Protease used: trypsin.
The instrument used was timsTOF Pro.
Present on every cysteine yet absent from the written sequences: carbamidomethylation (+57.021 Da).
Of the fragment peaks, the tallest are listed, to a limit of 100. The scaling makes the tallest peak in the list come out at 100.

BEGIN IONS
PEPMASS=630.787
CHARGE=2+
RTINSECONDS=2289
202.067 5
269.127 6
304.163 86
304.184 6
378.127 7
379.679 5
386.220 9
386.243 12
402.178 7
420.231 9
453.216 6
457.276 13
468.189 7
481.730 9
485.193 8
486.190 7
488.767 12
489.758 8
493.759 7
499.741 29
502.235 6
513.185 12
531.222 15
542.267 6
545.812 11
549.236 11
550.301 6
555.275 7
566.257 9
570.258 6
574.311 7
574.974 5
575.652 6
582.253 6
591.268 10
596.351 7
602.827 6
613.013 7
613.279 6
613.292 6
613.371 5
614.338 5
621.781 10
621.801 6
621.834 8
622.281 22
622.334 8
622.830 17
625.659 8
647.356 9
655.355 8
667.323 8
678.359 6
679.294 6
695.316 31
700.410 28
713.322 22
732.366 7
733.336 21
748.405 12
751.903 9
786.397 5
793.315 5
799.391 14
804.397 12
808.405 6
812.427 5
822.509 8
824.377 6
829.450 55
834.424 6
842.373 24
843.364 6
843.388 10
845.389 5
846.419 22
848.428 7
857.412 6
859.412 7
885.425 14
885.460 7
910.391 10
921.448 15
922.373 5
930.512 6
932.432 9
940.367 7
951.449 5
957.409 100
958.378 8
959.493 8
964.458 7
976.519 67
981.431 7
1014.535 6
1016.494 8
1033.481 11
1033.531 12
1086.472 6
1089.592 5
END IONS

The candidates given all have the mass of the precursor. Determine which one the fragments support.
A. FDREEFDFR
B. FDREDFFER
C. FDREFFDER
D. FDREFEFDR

C = FDREFFDER. Matched b and y ion counts: 4 for A, 6 for B, 8 for C and 6 for D.

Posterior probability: 0.98
What each peak is:
* 304.163 = y2
* 402.178 = b3-NH3
* 499.741 = y7++
* 531.222 = b4-NH3
* 549.236 = y4-NH3
* 566.257 = y4
* 621.781 = parent-H2O++
* 622.281 = parent-NH3++
* 667.323 = a5
* 695.316 = b5
* 713.322 = y5
* 824.377 = b6-H2O
* 842.373 = b6
* 940.367 = b7-NH3
* 957.409 = b7
* 981.431 = y7-NH3
* 1086.472 = b8